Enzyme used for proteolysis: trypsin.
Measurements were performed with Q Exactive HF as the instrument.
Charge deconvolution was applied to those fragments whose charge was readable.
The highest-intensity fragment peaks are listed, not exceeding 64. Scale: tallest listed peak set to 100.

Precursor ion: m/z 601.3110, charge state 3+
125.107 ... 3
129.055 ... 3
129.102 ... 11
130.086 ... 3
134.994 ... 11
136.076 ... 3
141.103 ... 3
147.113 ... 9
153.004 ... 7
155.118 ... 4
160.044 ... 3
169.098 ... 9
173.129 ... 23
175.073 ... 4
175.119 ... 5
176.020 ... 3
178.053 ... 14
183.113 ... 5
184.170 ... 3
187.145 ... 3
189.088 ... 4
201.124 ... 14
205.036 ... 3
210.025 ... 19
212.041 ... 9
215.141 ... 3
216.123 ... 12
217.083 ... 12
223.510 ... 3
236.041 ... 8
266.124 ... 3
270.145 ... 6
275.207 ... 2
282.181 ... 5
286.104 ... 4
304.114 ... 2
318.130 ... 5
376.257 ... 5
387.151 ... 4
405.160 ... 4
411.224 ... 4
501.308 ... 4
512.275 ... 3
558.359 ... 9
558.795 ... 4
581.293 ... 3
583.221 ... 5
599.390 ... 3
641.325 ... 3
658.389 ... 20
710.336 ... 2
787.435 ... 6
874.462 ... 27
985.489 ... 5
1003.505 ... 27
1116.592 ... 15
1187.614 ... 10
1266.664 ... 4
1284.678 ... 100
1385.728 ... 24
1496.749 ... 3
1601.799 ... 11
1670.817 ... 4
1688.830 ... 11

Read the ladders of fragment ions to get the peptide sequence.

The precursor ion (m/z 601.3110, charge 3+) has a neutral mass of 1800.911 Da.

Stepping through the y ions from the C-terminus, beginning from water plus a proton (19.018):
y1 147.113: +128.095 = K
y2 275.207: +128.094 = K
y3 376.257: +101.050 = T
y? 658.389: +282.132 = a gap that this step does not resolve
y? 787.435: +129.046 = E
y? 874.462: +87.027 = S
y? 1003.505: +129.043 = E
y? 1116.592: +113.087 = L/I
y? 1187.614: +71.022 = A
y? 1284.678: +97.064 = P
y? 1385.728: +101.050 = T
y? 1601.799: +216.071 = tentatively D + T, or E + S, order unknown
y? 1688.830: +87.031 = S
Last y -> MH+ (whole peptide): 113.09 = L/I

Partial sequence: LS<216.071>TPALESE<282.132>TKK. Each L may be isoleucine.

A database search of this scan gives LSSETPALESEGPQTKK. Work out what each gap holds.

SE weighs 216.075, for the gap of 216.071.
GPQ weighs 282.133, for the gap of 282.132.
Calculated mass 1800.911 Da; observed 1800.911 Da.

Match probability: 99%
Marked peaks: 129.102 y1-H2O | 130.086 y1-NH3 | 141.103 int. PA-CO | 147.113 y1 | 169.098 int. PA | 173.129 a2 | 175.073 int. SS | 183.113 b2-H2O | 189.088 int. SE-CO | 201.124 b2 | 217.083 int. SE | 270.145 b3-H2O | 275.207 y2 | 282.181 int. PAL | 286.104 int. SSE-H2O | 304.114 int. SSE | 318.130 int. SET | 376.257 y3 | 405.160 int. SSET | 411.224 int. PALE | 558.795 y10++ | 658.389 y6 | 787.435 y7 | 874.462 y8 | 985.489 y9-H2O | 1003.505 y9 | 1116.592 y10 | 1187.614 y11 | 1266.664 y12-H2O | 1284.678 y12 | 1385.728 y13 | 1496.749 y14-H2O | 1601.799 y15 | 1670.817 y16-H2O | 1688.830 y16